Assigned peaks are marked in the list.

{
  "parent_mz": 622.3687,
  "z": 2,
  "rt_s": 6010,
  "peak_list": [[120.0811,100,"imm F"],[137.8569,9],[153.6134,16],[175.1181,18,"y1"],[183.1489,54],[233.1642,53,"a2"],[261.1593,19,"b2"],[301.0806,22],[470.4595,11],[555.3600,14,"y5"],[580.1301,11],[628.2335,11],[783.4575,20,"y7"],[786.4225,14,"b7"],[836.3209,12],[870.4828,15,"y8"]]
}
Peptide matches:
- FLLSPMPGLLR, probability 99%
Molecular formula: C59H98N14O13S; Intensity explained: 63%; Bond coverage: 6 of 10; Precursor neutral mass: 1242.723 Da; Stretches of unproven order: F1-L2, P5-M6, G8-L10

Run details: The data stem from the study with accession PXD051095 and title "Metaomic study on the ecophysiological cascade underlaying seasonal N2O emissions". Sample conditions: organism: wastewater treatment plant microbial community; extract: total protein, tryptic peptides. enzyme=trypsin. Acquisition: HCD on Q Exactive Plus.